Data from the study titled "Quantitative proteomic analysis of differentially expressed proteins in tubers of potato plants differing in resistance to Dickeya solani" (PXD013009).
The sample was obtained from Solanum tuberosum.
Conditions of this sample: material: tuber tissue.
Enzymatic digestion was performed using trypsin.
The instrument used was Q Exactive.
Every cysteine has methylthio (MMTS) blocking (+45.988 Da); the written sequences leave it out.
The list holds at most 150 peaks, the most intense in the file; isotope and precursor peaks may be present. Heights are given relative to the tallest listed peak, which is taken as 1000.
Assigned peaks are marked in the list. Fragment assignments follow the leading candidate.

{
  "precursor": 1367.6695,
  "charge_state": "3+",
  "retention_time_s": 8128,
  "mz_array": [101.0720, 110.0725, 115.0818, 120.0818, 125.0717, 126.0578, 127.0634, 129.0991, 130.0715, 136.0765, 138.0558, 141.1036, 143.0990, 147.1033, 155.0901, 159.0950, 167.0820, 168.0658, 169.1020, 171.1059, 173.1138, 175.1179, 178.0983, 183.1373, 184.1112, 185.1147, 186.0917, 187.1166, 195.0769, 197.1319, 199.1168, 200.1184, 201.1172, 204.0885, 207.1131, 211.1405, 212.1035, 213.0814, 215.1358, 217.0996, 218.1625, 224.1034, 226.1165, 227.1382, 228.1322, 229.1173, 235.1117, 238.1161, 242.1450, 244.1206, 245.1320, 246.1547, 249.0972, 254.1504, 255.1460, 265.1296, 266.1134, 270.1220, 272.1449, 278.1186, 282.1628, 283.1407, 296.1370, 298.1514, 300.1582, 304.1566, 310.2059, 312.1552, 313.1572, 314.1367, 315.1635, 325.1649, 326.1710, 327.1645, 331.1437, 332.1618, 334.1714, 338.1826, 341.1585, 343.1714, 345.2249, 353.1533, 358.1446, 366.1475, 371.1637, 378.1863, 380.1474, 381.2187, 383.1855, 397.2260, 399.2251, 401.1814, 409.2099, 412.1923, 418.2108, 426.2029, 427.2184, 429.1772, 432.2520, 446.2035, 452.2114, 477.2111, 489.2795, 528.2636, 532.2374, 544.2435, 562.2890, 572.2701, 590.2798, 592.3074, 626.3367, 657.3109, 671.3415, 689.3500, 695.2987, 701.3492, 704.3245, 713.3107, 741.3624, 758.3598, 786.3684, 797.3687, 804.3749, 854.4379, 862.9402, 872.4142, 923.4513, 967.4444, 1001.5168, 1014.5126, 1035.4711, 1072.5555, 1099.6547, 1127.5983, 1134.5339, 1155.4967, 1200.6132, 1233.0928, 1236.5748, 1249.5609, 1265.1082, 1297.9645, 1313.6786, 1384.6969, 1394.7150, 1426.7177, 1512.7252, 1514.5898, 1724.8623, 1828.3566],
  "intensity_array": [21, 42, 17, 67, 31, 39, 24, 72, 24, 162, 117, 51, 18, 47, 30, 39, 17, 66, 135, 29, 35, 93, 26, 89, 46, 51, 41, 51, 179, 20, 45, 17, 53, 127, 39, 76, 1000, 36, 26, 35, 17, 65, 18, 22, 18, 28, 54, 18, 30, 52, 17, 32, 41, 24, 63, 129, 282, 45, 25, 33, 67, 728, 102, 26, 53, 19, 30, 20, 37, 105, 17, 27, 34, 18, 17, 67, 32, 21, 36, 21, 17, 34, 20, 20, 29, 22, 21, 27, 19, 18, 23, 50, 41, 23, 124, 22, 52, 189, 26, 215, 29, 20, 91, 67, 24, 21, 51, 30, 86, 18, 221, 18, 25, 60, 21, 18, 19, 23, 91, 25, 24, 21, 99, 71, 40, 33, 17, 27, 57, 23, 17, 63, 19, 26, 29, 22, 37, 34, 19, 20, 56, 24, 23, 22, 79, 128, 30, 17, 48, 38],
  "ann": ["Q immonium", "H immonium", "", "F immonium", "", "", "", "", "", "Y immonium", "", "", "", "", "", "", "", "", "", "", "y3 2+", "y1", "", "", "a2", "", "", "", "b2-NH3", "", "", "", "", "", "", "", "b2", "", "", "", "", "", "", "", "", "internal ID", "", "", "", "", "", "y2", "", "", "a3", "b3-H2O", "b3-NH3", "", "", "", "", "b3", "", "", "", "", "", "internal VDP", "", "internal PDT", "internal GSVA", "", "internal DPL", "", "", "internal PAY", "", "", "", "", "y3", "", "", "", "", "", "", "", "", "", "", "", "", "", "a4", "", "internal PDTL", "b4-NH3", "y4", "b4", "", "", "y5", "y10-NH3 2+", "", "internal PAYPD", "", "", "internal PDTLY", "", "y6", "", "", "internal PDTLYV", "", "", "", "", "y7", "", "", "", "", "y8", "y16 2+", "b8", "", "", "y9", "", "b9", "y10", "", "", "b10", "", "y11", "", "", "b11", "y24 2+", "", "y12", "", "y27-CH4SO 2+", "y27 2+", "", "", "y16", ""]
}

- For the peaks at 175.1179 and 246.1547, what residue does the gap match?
  The spacing of 71.0368 matches alanine (A), whose residue mass is 71.0371.

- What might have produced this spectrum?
  NPAYPDTLYVDPLIGPDTVSTM[+15.9949]PDQALQAFIDHGSVAR (confidence 99%)

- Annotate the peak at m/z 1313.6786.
  m/z 1313.6786, ion y12, the last 12 residues (LQAFIDHGSVAR), charge 1+.